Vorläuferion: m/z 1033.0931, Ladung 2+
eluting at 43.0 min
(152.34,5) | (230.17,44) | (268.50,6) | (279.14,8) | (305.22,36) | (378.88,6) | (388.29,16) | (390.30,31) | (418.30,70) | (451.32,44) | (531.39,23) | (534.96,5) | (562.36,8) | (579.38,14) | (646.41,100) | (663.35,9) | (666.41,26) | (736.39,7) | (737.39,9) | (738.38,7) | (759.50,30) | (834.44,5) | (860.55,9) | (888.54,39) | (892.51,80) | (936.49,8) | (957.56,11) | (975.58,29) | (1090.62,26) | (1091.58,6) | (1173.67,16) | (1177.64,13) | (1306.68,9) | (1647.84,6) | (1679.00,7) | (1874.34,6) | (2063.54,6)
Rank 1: (tmtpro)-LIDLESPTPESQK(tmtpro) - near certain
Molecular formula: C79[13C]14H155N17[15N]4O30 | Calculated monoisotopic mass: 2064.1600 Da | Matched intensity: 78% | Source protein: Signal-induced proliferation-associated 1-like protein 1 (Sipa1l1, Q8C0T5) | Species: Mus musculus
Fragment annotation: 305.22: cleaved tag, 390.30: a1, 418.30: b1, 451.32: y1, 531.39: b2, 579.38: y2, 646.41: b3, 666.41: y3, 759.50: b4, 860.55: a5, 888.54: b5, 892.51: y5, 957.56: b6-H2O, 975.58: b6, 1090.62: y7, 1173.67: b8, 1177.64: y8, 1306.68: y9

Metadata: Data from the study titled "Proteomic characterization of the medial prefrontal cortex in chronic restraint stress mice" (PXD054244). Sample origin: Mus musculus. Enzyme used for proteolysis: trypsin. Spectrometer: Orbitrap Fusion Lumos.